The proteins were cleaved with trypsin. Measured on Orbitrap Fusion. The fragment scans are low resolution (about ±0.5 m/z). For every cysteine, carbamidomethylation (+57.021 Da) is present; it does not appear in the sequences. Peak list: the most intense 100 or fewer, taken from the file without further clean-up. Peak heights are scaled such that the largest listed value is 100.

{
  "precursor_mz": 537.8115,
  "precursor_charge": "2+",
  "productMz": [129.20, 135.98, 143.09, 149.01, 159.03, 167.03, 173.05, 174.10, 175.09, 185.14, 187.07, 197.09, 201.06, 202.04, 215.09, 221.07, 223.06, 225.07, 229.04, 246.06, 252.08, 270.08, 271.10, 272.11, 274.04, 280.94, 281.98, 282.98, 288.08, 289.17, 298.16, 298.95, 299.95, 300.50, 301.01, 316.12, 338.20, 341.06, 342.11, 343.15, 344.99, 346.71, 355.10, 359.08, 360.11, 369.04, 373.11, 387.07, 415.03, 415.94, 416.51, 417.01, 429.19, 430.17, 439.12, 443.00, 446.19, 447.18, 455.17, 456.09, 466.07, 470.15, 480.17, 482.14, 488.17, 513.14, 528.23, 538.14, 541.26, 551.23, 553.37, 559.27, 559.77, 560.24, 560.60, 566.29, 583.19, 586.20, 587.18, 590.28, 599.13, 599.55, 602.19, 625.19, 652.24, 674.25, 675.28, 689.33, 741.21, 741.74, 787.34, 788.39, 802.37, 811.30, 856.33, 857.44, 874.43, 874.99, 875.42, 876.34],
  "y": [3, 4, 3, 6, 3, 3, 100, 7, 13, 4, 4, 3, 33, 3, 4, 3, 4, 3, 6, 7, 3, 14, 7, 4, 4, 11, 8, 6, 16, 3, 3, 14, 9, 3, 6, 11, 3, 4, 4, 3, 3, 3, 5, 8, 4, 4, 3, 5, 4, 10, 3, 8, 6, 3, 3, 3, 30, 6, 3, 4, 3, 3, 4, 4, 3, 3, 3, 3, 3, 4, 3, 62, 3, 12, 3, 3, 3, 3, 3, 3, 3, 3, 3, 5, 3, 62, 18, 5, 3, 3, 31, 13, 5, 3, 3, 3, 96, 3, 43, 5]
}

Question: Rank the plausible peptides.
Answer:
1) SLSLDISAIR (99%)

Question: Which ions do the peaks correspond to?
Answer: 173.05 a2, 874.43 y8, 559.27 y5, 674.25 y6, 201.06 b2, 787.34 y7, 446.19 y4, 675.28 y6 13C, 288.08 y2 or b3, 270.08 b3-H2O or y2-H2O, 175.09 y1, 788.39 y7 13C, 359.08 y3, 447.18 y4 13C, 342.11 y3-NH3, 541.26 y5-H2O, 857.44 y8-NH3

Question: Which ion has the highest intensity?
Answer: m/z 173.05 is assigned as a2, that is, the first 2 residues (SL), charge 1+, minus CO.

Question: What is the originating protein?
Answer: Pentapeptide repeat (Tery_4286, Q10WU2), residues 8 to 17.

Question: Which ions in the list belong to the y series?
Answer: y1, y3, y4, y5, y6, y7 and y8.